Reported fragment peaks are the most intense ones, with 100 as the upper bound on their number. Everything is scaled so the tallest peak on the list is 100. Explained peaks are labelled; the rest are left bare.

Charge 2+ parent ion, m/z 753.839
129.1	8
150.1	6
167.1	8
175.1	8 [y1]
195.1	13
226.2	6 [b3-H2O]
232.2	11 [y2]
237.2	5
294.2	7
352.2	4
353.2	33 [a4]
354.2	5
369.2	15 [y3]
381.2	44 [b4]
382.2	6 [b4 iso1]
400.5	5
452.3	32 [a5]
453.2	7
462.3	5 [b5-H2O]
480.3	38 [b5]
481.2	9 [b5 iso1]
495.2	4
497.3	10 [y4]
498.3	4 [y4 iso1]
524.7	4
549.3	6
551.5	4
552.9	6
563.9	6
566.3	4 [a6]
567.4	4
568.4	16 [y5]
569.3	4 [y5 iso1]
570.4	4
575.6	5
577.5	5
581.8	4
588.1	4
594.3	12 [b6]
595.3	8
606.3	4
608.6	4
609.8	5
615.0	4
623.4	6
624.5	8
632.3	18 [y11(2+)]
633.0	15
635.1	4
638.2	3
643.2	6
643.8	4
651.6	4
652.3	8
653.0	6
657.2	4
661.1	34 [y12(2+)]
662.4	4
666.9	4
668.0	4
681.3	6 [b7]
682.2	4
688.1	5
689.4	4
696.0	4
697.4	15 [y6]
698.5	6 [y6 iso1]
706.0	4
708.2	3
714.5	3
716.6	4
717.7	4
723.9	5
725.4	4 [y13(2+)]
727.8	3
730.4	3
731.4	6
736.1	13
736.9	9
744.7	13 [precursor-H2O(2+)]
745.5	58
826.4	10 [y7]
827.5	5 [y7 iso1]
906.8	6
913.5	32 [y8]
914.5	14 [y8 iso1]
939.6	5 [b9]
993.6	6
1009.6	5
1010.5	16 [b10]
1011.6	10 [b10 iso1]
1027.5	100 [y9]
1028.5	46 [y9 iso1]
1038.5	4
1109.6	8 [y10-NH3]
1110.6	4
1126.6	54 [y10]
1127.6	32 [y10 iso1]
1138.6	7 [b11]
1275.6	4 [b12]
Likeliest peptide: GEGHVNSEEAQHGR
How sure: 99%
Modified residues: none
Chemical formula: C59H91N23O24
Theoretical neutral mass: 1505.6607 Da
Bonds covered: 13 of 13
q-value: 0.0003
From protein: Uncharacterized protein (Tb05.3C6.60, Q582F0)
Protein positions: 378-391
Residues the ladder does not order: none

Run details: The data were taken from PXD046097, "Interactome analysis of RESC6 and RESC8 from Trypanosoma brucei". Sample organism: Trypanosoma brucei. The sample: strain: procyclic form 29-13; material: mitochondrial extract; extract: streptavidin pulldown of biotinylated proteins; genotype: RESC6-TurboID, RESC14 RNAi. The proteins underwent trypsin digestion. MS instrument: Orbitrap Fusion Lumos | fragmentation: HCD. Fragment masses are of low resolution, good to about 0.5 m/z.